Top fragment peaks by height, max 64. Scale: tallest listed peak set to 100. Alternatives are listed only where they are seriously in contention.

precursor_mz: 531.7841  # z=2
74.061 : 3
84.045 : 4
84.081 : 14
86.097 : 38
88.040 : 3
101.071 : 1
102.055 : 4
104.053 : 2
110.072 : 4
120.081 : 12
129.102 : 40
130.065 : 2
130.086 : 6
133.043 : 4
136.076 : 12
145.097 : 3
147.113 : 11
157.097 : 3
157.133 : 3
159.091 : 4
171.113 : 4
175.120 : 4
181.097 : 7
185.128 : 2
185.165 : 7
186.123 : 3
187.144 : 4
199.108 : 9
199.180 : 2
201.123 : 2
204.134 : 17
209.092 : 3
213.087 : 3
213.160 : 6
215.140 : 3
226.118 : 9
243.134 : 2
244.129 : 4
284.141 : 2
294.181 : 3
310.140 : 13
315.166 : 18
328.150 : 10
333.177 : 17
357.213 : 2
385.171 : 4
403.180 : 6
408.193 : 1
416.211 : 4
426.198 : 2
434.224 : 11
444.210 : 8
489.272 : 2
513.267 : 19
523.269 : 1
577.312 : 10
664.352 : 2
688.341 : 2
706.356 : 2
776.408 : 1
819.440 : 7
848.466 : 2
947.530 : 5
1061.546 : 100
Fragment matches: 147.113 y1, 294.181 y2, 577.312 y4, 706.356 y5, 819.440 y6, 947.530 y7, 244.129 b2, 357.213 b3, 129.102 y1-18, 130.086 y1-17, 688.341 y5-18, 226.118 b2-18, 88.040 a1, 523.269 prec-17^2, 84.045 imm E-18, 84.081 imm K-17, 86.097 imm L/I, 102.055 imm E, 120.081 imm F, 159.091 imm W
Leading candidate: DKLEPWFK
Certainty: almost certain, 99%
PTMs: none; Chemical formula: C52H75N11O13; Monoisotopic mass: 1061.5546 Da; Mass error: -0.9 ppm; Share of listed intensity explained: 35%; Backbone bonds with an ion: 6 of 7; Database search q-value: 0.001; Protein match: Protein transport protein Sec24C (NEMVEDRAFT_v1g103120, A7S3D9); Location: 895-902; Measured neutral mass: 1061.554 Da

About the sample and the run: Species sampled: Nematostella vectensis. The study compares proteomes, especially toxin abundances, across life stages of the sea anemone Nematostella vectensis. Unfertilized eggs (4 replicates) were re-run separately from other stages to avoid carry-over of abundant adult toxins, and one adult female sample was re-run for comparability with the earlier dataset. Cleaved with trypsin. Spectrometer: Q Exactive. Fragments with a clear isotope pattern were recalculated as singly charged ions.